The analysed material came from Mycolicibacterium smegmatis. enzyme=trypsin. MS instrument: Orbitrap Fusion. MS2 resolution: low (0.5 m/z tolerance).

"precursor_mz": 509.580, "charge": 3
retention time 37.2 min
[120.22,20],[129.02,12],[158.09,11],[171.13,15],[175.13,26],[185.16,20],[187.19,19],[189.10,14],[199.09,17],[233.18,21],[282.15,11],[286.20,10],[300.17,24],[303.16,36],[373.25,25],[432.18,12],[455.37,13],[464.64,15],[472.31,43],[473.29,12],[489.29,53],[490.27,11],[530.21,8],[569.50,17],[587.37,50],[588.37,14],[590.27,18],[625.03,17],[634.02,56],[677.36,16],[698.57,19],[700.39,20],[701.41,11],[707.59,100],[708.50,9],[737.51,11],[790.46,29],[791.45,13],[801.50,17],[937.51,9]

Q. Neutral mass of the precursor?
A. The neutral mass is 1525.718 Da, from (m/z − 1.00728) × 3.

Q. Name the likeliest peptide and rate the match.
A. IFEREDFTGEGAR
Probability: 99%

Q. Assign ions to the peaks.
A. {"y1": 175.13, "y3": 303.16, "y4": 432.18, "y5": 489.29, "y6": 590.27, "y7": 737.51, "y10(2+)": 569.50, "y11(2+)": 634.02, "y12(2+)": 707.59, "b6": 790.46, "b7": 937.51, "y1-17": 158.09, "y3-17": 286.20, "a2": 233.18, "y12(3+) or y5-17": 472.31, "F immonium": 120.22, "y5 13C": 490.27, "b6 13C": 791.45}

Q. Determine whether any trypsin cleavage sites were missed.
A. The missed-cleavage count is 1, with no cut after R4.

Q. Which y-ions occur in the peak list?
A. y1, y3, y4, y5, y6, y7, y10, y11 and y12.

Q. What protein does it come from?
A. Acyl-acyl-carrier protein desaturase DesA1 (des, I7FL78), residues 273 to 285.